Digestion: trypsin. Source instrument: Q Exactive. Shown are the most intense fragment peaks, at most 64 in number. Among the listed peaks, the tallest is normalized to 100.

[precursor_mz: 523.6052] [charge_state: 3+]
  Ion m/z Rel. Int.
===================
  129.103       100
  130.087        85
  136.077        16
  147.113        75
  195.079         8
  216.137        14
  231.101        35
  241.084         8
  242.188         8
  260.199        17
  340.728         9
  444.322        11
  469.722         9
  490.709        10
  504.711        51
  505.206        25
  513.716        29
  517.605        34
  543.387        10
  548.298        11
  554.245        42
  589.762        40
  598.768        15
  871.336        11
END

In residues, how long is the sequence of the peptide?
14 residues in total.

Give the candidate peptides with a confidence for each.
EESKGNEDHVAIIK (almost certain, 99%)

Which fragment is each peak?
129.103 y1-H2O, 130.087 y1-NH3, 147.113 y1, 504.711 b9-H2O 2+, 554.245 b10-H2O 2+, 589.762 b11-H2O 2+, 231.101 a2, 517.605 precursor-H2O 3+, 513.716 b9 2+, 505.206 b9-NH3 2+, 260.199 y2, 598.768 b11 2+, 216.137 internal-SK, 548.298 y10 2+, 444.322 y4, 543.387 y5, 340.728 y6 2+, 241.084 b2-H2O, 242.188 y2-H2O

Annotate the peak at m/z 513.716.
The peak at m/z 513.716 belongs to b9 2+, i.e. the first 9 residues (EESKGNEDH), charge 2+.

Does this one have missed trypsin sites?
The count is 1, after K4.